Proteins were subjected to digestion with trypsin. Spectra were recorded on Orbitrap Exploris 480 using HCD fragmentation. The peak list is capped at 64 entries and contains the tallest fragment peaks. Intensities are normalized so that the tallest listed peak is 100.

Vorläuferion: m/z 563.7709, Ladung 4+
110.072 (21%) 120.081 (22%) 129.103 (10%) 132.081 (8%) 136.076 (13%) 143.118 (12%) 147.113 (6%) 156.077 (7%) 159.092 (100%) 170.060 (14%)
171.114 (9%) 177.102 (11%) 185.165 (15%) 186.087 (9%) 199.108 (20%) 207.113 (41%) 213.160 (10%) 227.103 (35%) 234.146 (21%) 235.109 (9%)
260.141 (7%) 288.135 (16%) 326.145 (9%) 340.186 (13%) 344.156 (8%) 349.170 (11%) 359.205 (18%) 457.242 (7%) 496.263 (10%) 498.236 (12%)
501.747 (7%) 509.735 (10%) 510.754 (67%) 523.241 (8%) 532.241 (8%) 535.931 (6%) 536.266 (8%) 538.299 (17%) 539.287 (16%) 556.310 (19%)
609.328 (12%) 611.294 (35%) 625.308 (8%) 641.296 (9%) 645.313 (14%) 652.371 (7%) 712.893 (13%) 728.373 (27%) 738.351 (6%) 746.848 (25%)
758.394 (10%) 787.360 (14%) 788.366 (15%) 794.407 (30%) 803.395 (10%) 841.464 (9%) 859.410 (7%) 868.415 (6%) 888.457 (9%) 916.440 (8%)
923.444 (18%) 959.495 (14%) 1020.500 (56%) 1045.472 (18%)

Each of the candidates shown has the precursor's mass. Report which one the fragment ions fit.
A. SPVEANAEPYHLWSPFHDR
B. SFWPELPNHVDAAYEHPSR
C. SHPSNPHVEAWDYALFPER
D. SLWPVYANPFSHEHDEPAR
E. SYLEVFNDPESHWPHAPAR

Option: B; peptide: SFWPELPNHVDAAYEHPSR. Matched b and y ions: 0 for A, 15 for B, 0 for C, 0 for D and 0 for E.

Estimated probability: 99%
Labelled peaks:
imm. W: 159.092
a2+: 207.113
y16+++: 611.294
y13++: 746.848
imm. F: 120.081
imm. H: 110.072
y9+: 1045.472
y3+: 359.205
y6+: 788.366
imm. Y: 136.076
internal PEL: 340.186
y13+++: 498.236
y4+: 496.263
y14++: 803.395
y11++: 641.296
b2+: 235.109
y14+++ isotope: 536.266
y9++: 523.241
y16++: 916.440
y5+: 625.308
y7+: 859.410
y13-NH3++: 738.351
y14+++: 535.931